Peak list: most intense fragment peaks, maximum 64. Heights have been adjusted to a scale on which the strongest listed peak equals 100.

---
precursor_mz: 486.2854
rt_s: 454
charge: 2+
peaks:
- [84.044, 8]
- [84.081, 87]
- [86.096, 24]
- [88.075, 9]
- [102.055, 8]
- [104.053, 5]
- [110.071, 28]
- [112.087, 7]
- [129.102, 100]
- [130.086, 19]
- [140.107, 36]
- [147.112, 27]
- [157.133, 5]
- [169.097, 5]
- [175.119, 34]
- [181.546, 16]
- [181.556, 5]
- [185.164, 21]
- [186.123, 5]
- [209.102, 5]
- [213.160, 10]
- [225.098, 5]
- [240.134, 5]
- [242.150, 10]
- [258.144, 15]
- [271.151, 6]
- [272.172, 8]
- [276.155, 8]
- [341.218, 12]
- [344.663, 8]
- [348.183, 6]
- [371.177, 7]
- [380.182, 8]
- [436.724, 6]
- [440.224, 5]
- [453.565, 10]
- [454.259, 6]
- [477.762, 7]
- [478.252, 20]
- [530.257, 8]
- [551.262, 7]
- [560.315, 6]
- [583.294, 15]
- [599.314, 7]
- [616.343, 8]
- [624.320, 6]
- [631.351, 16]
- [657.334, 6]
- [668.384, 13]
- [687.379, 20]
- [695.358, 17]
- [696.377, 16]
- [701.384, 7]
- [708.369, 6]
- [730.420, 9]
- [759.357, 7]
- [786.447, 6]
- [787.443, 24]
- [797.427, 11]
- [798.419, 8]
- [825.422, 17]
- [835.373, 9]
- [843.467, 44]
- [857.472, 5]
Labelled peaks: no assignments
Match: no peptide assigned
Precursor neutral mass: 970.556 Da

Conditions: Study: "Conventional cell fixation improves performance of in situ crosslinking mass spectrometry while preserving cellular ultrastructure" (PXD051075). Species in the dataset: Escherichia coli and Homo sapiens. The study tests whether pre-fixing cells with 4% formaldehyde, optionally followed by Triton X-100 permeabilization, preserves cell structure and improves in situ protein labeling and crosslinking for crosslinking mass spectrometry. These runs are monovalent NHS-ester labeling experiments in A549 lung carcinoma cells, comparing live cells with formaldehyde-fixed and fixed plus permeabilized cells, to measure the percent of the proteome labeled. Sample conditions: strain: A549; material: cells; treatment: 4% formaldehyde fixation; dose: 1 mM labeling reagent; time: 30 min labeling; medium: Ham's F-12K with 10% FBS. Peptides were produced with trypsin as the protease. Instrument = Orbitrap Eclipse; fragmentation = HCD.